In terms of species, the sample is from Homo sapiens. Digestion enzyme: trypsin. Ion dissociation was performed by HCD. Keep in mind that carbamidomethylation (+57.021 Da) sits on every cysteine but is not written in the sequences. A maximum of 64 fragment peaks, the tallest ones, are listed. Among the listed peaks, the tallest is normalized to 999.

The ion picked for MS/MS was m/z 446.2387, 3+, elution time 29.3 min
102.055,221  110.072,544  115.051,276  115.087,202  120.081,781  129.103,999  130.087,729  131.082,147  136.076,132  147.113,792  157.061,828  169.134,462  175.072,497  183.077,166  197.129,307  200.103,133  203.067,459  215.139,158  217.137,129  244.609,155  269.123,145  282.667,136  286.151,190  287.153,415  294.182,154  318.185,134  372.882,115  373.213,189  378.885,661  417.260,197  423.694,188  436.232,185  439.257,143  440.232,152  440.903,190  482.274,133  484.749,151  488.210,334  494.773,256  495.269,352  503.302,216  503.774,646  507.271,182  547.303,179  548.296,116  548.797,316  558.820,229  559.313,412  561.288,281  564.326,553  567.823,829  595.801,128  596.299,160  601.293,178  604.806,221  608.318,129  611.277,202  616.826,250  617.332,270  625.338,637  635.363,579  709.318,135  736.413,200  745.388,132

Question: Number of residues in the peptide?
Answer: The peptide is 11 residues long.

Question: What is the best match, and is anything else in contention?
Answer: SDERLTAFRNK
Match confidence: almost certain, 99%

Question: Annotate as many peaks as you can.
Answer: 102.055 -> imm(E), 120.081 -> imm(F), 129.103 -> y1-H2O, 130.087 -> y1-NH3, 131.082 -> y2++, 147.113 -> y1, 175.072 -> a2, 197.129 -> int(LT-H2O), 203.067 -> b2, 215.139 -> int(LT), 244.609 -> b4++, 282.667 -> y4++, 286.151 -> int(ER), 318.185 -> y5++, 378.885 -> y9+++, 417.260 -> y3, 440.232 -> prec-H2O+++, 488.210 -> b4, 503.302 -> y8++, 547.303 -> y4-NH3, 558.820 -> y9-H2O++, 559.313 -> y9-NH3++, 564.326 -> y4, 567.823 -> y9++, 595.801 -> b10++, 596.299 -> b10++ isotope, 601.293 -> b5, 616.826 -> y10-NH3++, 617.332 -> y10-NH3++ isotope, 625.338 -> y10++, 635.363 -> y5, 736.413 -> y6